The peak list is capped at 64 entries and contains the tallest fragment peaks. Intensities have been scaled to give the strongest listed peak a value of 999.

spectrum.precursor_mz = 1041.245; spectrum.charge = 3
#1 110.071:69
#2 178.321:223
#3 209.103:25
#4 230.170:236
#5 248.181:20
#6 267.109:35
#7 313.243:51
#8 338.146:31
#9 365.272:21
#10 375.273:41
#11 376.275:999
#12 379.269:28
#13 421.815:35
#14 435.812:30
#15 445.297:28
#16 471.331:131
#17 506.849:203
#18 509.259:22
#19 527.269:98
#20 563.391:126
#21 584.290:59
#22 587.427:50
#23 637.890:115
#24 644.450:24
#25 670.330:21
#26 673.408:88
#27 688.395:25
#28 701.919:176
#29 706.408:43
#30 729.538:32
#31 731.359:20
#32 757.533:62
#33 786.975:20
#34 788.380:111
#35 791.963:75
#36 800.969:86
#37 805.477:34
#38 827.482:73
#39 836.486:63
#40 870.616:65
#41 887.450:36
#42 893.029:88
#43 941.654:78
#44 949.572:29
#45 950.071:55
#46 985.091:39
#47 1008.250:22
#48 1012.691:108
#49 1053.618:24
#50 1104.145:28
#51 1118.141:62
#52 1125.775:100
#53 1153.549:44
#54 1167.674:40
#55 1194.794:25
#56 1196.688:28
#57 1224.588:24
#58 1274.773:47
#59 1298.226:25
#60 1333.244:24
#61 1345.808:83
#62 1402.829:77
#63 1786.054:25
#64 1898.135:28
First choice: [+229.1629]-K[+229.1629]GLIAAIC[+45.9877]AGPTALLAHEVGFGC[+47.9847]K[+229.1629]
Certainty: 0.90
Elemental formula: C130[13C]12H236N31[15N]3O37S3
Monoisotopic mass: 3120.7106 Da
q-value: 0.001
Protein's organism: Mus musculus
Order taken from the database: P11-T12
Labelled peaks: imm(H) (110.071) | internal AH (209.103) | whole tag (230.170) | internal HE (267.109) | internal AHE (338.146) | y1+ (376.275) | b3++ (379.269) | b4++ (435.812) | b5++ (471.331) | b6++ (506.849) | y2-H2O+ (509.259) | y2+ (527.269) | b7++ (563.391) | y3+ (584.290) | b1+ (587.427) | b8++ (637.890) | b2+ (644.450) | b9++ (673.408) | b10++ (701.919) | a3+ (729.538) | y4+ (731.359) | b3+ (757.533) | y5+ (788.380) | b12-H2O++ (791.963) | b12++ (800.969) | b13-H2O++ (827.482) | b13++ (836.486) | b4+ (870.616) | y6+ (887.450) | b14++ (893.029) | b5+ (941.654) | b15++ (949.572) | b15++ M+1 (950.071) | b16++ (985.091) | b6+ (1012.691) | b17++ (1053.618) | b18++ (1118.141) | b7+ (1125.775) | y8+ (1153.549) | b19++ (1167.674) | y9+ (1224.588) | b8+ (1274.773) | b22++ (1298.226) | b9+ (1345.808) | b10+ (1402.829) | b15+ (1898.135)

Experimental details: The biological material was derived from Mus musculus. Digestion: trypsin. Instrument | Orbitrap Fusion Lumos.